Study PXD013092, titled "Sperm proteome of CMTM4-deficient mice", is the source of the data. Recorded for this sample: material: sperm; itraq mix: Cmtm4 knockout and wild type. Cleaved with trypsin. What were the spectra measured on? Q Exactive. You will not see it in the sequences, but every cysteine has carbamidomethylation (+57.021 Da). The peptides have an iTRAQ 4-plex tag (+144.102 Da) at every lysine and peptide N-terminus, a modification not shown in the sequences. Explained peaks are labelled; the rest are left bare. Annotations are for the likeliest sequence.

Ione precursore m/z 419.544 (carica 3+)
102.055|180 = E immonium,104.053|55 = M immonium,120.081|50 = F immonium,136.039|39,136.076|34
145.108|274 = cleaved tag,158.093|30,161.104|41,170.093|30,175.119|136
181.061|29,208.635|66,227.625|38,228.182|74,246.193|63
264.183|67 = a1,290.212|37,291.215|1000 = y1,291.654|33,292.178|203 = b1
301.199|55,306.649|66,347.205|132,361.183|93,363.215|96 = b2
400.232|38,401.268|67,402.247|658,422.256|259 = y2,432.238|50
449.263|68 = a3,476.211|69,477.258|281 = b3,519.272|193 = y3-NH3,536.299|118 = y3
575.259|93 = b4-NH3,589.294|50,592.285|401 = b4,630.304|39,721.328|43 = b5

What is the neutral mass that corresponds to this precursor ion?
(m/z − 1.00728) × 3 = 1255.610 Da.

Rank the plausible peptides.
FANDENMK (prob. 0.99)

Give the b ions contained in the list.
b1, b2, b3, b4 and b5.